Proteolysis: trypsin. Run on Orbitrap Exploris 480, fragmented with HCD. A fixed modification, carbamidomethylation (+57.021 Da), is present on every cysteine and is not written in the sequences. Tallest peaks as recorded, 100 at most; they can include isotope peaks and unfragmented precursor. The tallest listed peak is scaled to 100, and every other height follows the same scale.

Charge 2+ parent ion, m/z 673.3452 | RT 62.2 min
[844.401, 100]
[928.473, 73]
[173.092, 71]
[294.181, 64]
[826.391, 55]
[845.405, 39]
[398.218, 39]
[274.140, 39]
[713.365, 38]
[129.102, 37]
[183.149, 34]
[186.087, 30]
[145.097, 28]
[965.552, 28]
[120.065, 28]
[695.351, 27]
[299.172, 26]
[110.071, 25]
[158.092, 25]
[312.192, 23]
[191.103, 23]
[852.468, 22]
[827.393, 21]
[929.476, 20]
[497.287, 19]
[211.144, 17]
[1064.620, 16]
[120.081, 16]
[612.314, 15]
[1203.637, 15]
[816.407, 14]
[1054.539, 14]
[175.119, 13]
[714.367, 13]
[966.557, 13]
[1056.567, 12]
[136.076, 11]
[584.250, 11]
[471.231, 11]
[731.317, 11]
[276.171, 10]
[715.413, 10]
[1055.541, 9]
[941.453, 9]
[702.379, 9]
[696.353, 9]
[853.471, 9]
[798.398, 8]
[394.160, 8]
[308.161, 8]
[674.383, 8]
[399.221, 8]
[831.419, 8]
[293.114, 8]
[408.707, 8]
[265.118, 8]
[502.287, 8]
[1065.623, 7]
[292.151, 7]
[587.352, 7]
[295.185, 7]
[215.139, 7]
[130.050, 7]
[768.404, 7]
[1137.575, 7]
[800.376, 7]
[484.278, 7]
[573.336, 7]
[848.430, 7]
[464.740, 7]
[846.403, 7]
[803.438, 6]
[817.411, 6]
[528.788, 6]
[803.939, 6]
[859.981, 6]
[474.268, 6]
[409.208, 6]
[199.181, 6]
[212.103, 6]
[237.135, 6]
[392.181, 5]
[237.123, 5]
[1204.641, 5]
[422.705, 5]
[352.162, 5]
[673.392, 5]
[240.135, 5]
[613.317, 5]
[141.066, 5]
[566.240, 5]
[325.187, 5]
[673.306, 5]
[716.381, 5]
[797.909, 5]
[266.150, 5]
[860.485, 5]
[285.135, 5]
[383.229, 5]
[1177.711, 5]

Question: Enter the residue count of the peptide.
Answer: 12 residues.

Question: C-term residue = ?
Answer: Threonine, i.e. T.

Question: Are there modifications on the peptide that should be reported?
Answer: No modifications to list.

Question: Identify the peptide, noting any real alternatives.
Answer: IFHVDTMPITAT
Reliability: 0.99

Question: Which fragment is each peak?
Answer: b(7) = 844.40, y(2)-H2O = 173.09, PIT-H2O internal = 294.18, b(7)-H2O = 826.39, b(7) iso1 = 845.41, b(3) = 398.22, y(3)-H2O = 274.14, b(6) = 713.37, PI-CO internal = 183.15, y(1) = 120.07, b(6)-H2O = 695.35, immonium H = 110.07, PIT internal = 312.19, y(2) = 191.10, b(7)-H2O iso1 = 827.39, b(4) = 497.29, PI internal = 211.14, immonium F = 120.08, b(5) = 612.31, a(7) = 816.41, b(9) = 1054.54, b(6) iso1 = 714.37, b(8)++ = 471.23, b(9) iso1 = 1055.54, b(8) = 941.45, b(6)-H2O iso1 = 696.35, b(3) iso1 = 399.22, y(5) = 502.29, y(3) = 292.15, PIT-H2O internal iso1 = 295.19, IT internal = 215.14, b(10)-H2O = 1137.58, y(5)-H2O = 484.28, b(7) iso2 = 846.40, a(7) iso1 = 817.41, HV internal = 237.14, b(7)++ = 422.71, HVD internal = 352.16, b(5) iso1 = 613.32, FH internal = 285.14, PITA internal = 383.23